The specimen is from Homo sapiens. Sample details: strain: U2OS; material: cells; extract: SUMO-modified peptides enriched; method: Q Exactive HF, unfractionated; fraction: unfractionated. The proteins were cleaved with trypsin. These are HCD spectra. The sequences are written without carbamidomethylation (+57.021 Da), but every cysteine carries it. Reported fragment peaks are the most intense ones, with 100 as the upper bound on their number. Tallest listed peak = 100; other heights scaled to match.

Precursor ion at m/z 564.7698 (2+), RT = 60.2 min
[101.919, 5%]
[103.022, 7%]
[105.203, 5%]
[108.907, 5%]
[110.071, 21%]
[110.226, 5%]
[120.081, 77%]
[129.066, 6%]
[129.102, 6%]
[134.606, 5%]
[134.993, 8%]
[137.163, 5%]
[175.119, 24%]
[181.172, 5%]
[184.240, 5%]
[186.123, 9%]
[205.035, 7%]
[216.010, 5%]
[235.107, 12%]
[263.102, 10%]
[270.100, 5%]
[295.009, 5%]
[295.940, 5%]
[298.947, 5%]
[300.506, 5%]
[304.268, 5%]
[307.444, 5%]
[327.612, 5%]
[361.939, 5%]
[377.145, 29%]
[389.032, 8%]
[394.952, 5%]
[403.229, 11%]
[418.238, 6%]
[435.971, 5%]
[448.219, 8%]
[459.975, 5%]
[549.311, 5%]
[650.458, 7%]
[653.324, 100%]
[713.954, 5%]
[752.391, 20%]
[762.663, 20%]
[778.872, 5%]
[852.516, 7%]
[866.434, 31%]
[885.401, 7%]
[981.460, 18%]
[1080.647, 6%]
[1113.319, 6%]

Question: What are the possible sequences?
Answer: FDNVSYLDR
Est. probability: 99%

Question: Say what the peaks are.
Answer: immonium F (120.08), y1 (175.12), a2 (235.11), b2 (263.10), b3 (377.15), y3 (403.23), y5 (653.32), y6 (752.39), y7 (866.43), y8 (981.46)

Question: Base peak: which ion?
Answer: m/z 653.324, ion y5, the last 5 residues (SYLDR), charge 1+.